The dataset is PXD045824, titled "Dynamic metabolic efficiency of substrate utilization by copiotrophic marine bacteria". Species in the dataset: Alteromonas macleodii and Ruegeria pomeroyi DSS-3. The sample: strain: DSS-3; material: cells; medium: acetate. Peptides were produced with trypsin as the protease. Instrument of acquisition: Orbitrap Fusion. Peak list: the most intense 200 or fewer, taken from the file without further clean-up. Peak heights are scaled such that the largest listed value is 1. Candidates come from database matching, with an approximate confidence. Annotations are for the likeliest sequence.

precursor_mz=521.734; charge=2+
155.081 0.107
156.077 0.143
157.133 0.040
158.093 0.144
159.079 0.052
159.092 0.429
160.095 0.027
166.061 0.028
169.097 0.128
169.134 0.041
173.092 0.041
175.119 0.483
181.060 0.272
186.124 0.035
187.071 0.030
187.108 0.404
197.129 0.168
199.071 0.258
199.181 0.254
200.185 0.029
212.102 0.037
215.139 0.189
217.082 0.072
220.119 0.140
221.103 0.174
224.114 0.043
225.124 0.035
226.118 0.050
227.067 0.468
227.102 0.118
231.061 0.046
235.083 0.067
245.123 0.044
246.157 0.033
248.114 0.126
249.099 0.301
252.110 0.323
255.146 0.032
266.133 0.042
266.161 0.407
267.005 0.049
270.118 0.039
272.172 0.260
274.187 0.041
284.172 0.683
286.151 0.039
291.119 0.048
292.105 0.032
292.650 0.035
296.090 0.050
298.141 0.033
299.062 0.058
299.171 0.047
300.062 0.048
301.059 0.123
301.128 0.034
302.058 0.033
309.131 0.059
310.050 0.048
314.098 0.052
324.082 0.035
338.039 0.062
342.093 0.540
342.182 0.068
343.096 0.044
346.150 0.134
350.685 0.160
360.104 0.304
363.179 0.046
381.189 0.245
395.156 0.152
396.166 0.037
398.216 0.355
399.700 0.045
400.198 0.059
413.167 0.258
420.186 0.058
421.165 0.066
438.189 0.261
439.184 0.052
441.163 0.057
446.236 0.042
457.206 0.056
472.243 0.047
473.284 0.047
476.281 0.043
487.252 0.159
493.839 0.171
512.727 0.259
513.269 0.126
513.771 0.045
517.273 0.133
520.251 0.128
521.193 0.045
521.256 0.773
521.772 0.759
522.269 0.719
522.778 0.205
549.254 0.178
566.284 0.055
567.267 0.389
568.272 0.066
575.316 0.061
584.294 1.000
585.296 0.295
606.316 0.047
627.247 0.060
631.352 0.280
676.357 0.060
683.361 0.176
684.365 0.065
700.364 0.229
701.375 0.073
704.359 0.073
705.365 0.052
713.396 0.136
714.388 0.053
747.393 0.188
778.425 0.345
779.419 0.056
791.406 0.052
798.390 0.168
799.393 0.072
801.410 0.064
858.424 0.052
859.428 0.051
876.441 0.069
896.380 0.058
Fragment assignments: y2 = 284.17 | y3 = 398.22 | y4 = 584.29 | y4++ = 292.65 | y5 = 683.36 | y5++ = 342.18 | y6 = 798.39 | y6++ = 399.70 | y7++ = 457.21 | b3 = 360.10 | y2-H2O = 266.16 | y3-NH3 = 381.19 | y4-H2O = 566.28 | y4-NH3 = 567.27 | y7-NH3 = 896.38 | b2-H2O = 227.07 | b3-H2O = 342.09 | b4-H2O = 441.16 | b5-H2O = 627.25 | a2 = 217.08 | p-H2O++ = 512.73 | int(VWN) = 400.20 | int(WNH) = 438.19 | imm(W) = 159.09 | imm(W) isotope = 160.10 | b3-H2O isotope = 343.10 | y4-NH3 isotope = 568.27 | y4 isotope = 585.30 | y5 isotope = 684.37 | y6 isotope = 799.39
Leading candidate: EDDVWNHK
Certainty: near certain, 99%
Competing matches: none
Calculated mass: 1041.4516 Da; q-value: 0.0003; From protein: Exodeoxyribonuclease III, putative (SPO3425, Q5LMY7); Residues: 157-164; Neutral mass: 1041.453 Da; Residues the ladder does not order: H7-K8